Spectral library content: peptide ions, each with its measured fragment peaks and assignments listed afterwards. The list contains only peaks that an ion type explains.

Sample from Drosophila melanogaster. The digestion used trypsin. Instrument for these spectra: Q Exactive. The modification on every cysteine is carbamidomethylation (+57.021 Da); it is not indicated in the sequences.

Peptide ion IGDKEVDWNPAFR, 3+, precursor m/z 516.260
* 120.081		0.054 = Imm-F
* 141.102		0.041 = int. PA-CO
* 159.092		0.288 = Imm-W
* 169.097		0.037 = int. PA
* 171.112		0.013 = b2
* 175.119		0.119 = y1
* 283.142		0.027 = int. NPA
* 322.187		0.048 = y2
* 393.224		0.107 = y3
* 430.193		0.021 = int. GDKE
* 473.250		0.052 = y4-NH3
* 490.277		1.000 = y4
* 525.267		0.016 = b5-H2O
* 543.276		0.022 = b5
* 604.320		0.108 = y5
* 642.340		0.052 = b6
* 757.373		0.205 = b7
* 905.418		0.014 = y7
* 943.448		0.024 = b8
* 1133.541		0.015 = y9
Probability: 0.99

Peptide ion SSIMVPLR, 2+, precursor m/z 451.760
* 147.076		0.117 = a2
* 158.093		0.014 = y1-NH3
* 173.128		0.106 = int. SI-CO
* 175.072		0.094 = b2
* 175.119		0.225 = y1
* 183.149		0.099 = int. PL-CO
* 201.124		0.028 = int. SI
* 203.120		0.062 = int. MV-CO
* 211.144		0.029 = int. PL
* 217.137		0.159 = int. IM-CO
* 231.116		0.018 = int. MV
* 245.131		0.095 = int. IM
* 270.144		0.302 = b3-H2O
* 288.155		0.140 = b3
* 368.227		0.177 = y3-NH3
* 385.255		0.474 = y3
* 419.195		0.026 = b4
* 484.324		0.550 = y4
* 615.365		1.000 = y5
* 728.446		0.159 = y6
Probability: 0.99